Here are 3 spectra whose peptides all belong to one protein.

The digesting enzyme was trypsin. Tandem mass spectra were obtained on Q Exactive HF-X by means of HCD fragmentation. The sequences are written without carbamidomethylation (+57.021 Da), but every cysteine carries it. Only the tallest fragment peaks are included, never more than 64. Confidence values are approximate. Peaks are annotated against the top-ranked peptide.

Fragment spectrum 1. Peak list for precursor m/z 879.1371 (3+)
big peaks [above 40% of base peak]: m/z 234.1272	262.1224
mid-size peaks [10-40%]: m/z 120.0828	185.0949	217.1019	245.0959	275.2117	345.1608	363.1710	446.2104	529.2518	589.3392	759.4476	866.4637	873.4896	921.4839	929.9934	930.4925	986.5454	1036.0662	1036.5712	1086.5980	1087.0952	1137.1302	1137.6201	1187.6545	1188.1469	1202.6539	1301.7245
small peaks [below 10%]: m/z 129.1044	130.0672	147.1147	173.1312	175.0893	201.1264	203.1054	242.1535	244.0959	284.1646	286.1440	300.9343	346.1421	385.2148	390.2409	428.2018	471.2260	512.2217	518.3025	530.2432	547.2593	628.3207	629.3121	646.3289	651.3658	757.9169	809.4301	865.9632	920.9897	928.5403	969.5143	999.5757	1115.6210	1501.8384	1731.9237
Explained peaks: 147.1147: y1 +K | 275.2117: y2 +K | 390.2409: y3 +D | 518.3025: y4 +Q | 589.3392: y5 +A | 759.4476: y7 +GI | 873.4896: y8 +N | 1115.6210: y10 +EI | 1202.6539: y11 +S | 1301.7245: y12 +V | 651.3658: y12²⁺ | 1501.8384: y14 +SI | 865.9632: y16²⁺ +ND | 929.9934: y17²⁺ +Q | 1036.0662: y19²⁺ +VL | 1086.5980: y20²⁺ +T | 1187.6545: y22²⁺ +TT | 262.1224: b2 +NF | 363.1710: b3 +T | 129.1044: y1-H2O | 920.9897: y17-H2O²⁺ | 921.4839: y17-NH3²⁺ | 245.0959: b2-NH3 | 345.1608: b3-H2O | 346.1421: b3-NH3 | 446.2104: b4-H2O | 547.2593: b5-H2O | 646.3289: b6-H2O | 234.1272: a2 | 173.1312: int. TV-CO | 185.0949: int. TT-H2O | 201.1264: int. TV | 203.1054: int. TT | 242.1535: int. LQ | 244.0959: int. QD | 471.2260: int. LQND | 120.0828: imm F | 866.4637: y16²⁺ isotope | 930.4925: y17²⁺ isotope | 1036.5712: y19²⁺ isotope | 1087.0952: y20²⁺ isotope | 1188.1469: y22²⁺ isotope
Top hit: NFTTTVLQNDSIVSEINGIAQDKK
How sure: 99%

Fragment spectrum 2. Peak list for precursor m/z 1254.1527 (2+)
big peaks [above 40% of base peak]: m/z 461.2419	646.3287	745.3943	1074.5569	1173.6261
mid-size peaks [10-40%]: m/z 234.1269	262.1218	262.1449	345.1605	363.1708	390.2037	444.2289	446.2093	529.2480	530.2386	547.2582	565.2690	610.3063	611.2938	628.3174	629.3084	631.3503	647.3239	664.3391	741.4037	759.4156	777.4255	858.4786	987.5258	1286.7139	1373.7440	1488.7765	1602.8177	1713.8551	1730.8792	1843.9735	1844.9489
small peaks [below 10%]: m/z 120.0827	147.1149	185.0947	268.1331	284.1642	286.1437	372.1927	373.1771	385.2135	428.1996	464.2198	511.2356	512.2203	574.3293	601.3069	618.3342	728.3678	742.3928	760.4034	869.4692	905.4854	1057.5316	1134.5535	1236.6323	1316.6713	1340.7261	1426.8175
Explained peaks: 147.1149: y1 +K | 262.1449: y2 +D | 390.2037: y3 +Q | 461.2419: y4 +A | 574.3293: y5 +I | 631.3503: y6 +G | 745.3943: y7 +N | 858.4786: y8 +I | 987.5258: y9 +E | 1074.5569: y10 +S | 1173.6261: y11 +V | 1286.7139: y12 +I | 1373.7440: y13 +S | 1488.7765: y14 +D | 1602.8177: y15 +N | 1730.8792: y16 +Q | 1843.9735: y17 +L | 262.1218: b2 +NF | 363.1708: b3 +T | 464.2198: b4 +T | 565.2690: b5 +T | 664.3391: b6 +V | 777.4255: b7 +L | 905.4854: b8 +Q | 1134.5535: b10 +ND | 372.1927: y3-H2O | 373.1771: y3-NH3 | 728.3678: y7-NH3 | 1057.5316: y10-NH3 | 1713.8551: y16-NH3 | 345.1605: b3-H2O | 446.2093: b4-H2O | 547.2582: b5-H2O | 646.3287: b6-H2O | 759.4156: b7-H2O | 760.4034: b7-NH3 | 1316.6713: b12-H2O | 234.1269: a2 | 120.0827: imm F
Top hit: NFTTTVLQNDSIVSEINGIAQDK
How sure: 99%

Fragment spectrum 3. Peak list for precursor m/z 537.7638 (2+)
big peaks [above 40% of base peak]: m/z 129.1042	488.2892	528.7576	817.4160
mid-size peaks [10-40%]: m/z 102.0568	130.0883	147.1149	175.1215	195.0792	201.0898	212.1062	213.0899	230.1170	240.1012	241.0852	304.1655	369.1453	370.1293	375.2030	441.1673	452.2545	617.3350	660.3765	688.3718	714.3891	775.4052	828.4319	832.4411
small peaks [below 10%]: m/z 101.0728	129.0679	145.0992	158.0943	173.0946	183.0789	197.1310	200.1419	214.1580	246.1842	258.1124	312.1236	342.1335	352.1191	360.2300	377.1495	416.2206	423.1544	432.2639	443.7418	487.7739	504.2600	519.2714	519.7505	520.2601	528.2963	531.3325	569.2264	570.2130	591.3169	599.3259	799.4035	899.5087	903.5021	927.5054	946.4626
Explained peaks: 175.1215: y1 +R | 304.1655: y2 +E | 375.2030: y3 +A | 488.2892: y4 +L | 617.3350: y5 +E | 688.3718: y6 +A | 817.4160: y7 +E | 946.4626: y8 +E | 258.1124: b2 +QE | 158.0943: y1-NH3 | 599.3259: y5-H2O | 799.4035: y7-H2O | 240.1012: b2-H2O | 241.0852: b2-NH3 | 369.1453: b3-H2O | 370.1293: b3-NH3 | 441.1673: b4-NH3 | 569.2264: b5-H2O | 570.2130: b5-NH3 | 101.0728: a1 | 230.1170: a2 | 528.7576: p-H2O²⁺ | 173.0946: int. EA-CO | 183.0789: int. EA-H2O | 201.0898: int. EA | 102.0568: imm E
Top hit: QEEAELAER
How sure: 99%

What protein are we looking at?
ATP-dependent zinc metalloprotease FtsH (ftsH, A0A4R9CGJ7, Carnobacterium divergens).

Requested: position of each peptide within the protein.
NFTTTVLQNDSIVSEINGIAQDK (96-118), NFTTTVLQNDSIVSEINGIAQDKK (96-119), QEEAELAER (668-676).

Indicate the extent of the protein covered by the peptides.
33/724 residues (5%).